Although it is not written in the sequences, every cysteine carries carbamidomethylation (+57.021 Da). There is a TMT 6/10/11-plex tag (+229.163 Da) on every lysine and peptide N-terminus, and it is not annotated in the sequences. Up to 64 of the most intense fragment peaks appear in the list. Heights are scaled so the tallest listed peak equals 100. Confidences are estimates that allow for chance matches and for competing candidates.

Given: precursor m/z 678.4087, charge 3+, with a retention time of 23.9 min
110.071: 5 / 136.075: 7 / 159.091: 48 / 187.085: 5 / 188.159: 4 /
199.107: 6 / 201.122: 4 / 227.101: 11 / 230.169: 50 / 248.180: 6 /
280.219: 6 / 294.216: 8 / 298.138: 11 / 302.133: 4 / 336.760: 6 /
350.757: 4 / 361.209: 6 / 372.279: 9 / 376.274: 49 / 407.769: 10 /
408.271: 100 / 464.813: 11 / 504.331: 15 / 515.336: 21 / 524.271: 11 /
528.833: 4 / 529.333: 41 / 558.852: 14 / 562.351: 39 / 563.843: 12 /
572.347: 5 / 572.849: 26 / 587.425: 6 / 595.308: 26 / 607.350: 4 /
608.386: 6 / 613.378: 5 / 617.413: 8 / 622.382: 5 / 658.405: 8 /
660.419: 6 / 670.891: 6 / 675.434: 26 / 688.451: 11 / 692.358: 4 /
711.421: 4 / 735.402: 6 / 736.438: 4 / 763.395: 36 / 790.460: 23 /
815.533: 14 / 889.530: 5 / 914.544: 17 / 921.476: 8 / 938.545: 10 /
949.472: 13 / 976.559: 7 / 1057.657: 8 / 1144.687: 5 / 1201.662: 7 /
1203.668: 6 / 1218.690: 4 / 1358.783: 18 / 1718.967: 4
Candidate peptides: {"KLDLESVDLWK": "99%"}
Modifications: only the fixed ones
Chemical formula: C86[13C]12H160N17[15N]3O25
Calculated monoisotopic mass: 2032.2177 Da
Intensity explained: 62%
Bonds covered: 10 of 10
Residues whose order the peaks leave open: none
Fragment assignments:
110.071: 5 unassigned / 136.075: 7 unassigned / 159.091: 48 W immonium / 187.085: 5 unassigned / 188.159: 4 unassigned /
199.107: 6 unassigned / 201.122: 4 unassigned / 227.101: 11 unassigned / 230.169: 50 cleaved tag / 248.180: 6 unassigned /
280.219: 6 unassigned / 294.216: 8 b1(2+) / 298.138: 11 unassigned / 302.133: 4 SVD internal / 336.760: 6 unassigned /
350.757: 4 b2(2+) / 361.209: 6 unassigned / 372.279: 9 unassigned / 376.274: 49 y1 / 407.769: 10 unassigned /
408.271: 100 b3(2+) / 464.813: 11 b4(2+) / 504.331: 15 unassigned / 515.336: 21 unassigned / 524.271: 11 unassigned /
528.833: 4 unassigned / 529.333: 41 b5(2+) / 558.852: 14 unassigned / 562.351: 39 y2 / 563.843: 12 b6-18(2+) /
572.347: 5 unassigned / 572.849: 26 b6(2+) / 587.425: 6 b1 / 595.308: 26 unassigned / 607.350: 4 unassigned /
608.386: 6 unassigned / 613.378: 5 b7-18(2+) / 617.413: 8 unassigned / 622.382: 5 b7(2+) / 658.405: 8 y3-17 /
660.419: 6 unassigned / 670.891: 6 b8-18(2+) / 675.434: 26 y3 / 688.451: 11 unassigned / 692.358: 4 unassigned /
711.421: 4 unassigned / 735.402: 6 unassigned / 736.438: 4 b9(2+) / 763.395: 36 unassigned / 790.460: 23 y4 /
815.533: 14 b3 / 889.530: 5 y5 / 914.544: 17 unassigned / 921.476: 8 unassigned / 938.545: 10 unassigned /
949.472: 13 unassigned / 976.559: 7 y6 / 1057.657: 8 b5 / 1144.687: 5 b6 / 1201.662: 7 y8-17 /
1203.668: 6 unassigned / 1218.690: 4 y8 / 1358.783: 18 b8 / 1718.967: 4 unassigned

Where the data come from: Proteins were cut into peptides with trypsin. The experiment used HCD for fragmentation.